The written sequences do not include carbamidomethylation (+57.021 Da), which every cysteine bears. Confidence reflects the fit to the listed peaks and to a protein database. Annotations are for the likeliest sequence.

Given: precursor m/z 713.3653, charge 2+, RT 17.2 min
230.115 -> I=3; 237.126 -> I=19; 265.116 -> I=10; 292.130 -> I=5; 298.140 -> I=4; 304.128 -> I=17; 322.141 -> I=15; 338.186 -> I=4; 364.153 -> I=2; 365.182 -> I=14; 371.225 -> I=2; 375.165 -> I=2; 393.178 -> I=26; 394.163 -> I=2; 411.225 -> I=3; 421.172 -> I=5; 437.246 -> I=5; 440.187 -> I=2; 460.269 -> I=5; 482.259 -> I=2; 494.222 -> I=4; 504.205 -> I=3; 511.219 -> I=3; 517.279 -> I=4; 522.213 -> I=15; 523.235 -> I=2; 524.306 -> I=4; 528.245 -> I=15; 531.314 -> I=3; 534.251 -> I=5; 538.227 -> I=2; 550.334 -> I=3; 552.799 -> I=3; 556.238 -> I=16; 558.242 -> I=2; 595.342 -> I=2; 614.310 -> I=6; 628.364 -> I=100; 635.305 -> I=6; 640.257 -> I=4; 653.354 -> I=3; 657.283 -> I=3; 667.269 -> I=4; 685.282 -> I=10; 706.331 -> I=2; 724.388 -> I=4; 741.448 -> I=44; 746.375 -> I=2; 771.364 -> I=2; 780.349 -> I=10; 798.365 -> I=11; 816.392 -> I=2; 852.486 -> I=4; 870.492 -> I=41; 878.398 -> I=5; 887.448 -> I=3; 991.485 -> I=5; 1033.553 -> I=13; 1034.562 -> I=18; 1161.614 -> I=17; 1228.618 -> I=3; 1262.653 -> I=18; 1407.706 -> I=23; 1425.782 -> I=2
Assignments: 460.269 y4; 531.314 y5; 628.364 y6; 741.448 y7; 371.225 y7²⁺; 870.492 y8; 1033.553 y9; 517.279 y9²⁺; 552.799 y10²⁺; 1161.614 y11; 1262.653 y12; 265.116 b2; 322.141 b3; 393.178 b4; 556.238 b5; 685.282 b6; 798.365 b7; 852.486 y8-H2O; 304.128 b3-H2O; 375.165 b4-H2O; 538.227 b5-H2O; 667.269 b6-H2O; 780.349 b7-H2O; 237.126 a2; 365.182 a4; 528.245 a5; 657.283 a6; 230.115 int. TGA; 292.130 int. GAY; 298.140 int. PAE; 411.225 int. ELPA; 421.172 int. GAYE; 482.259 int. PAEIA
Likeliest peptide: YTGAYELPAEIAK (prob. 0.99)
Mods: none; Molecular formula: C66H100N14O21; Calculated monoisotopic mass: 1424.7187 Da; Intensity explained: 75%; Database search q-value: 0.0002; Protein match: Glutamate decarboxylase (Amuc_0372, B2UN99); Order taken from the database: E10-K13

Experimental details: organism=Akkermansia muciniphila ATCC BAA-835. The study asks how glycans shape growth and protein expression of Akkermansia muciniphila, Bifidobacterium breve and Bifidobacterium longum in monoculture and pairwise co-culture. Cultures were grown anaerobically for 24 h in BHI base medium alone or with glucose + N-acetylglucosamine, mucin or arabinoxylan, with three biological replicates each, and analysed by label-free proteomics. Sample details: strain: ATCC BAA-835; treatment: monoculture; medium: BHI base medium; material: cell pellet; time: 24 h. The digestion used trypsin. The instrument was timsTOF Pro.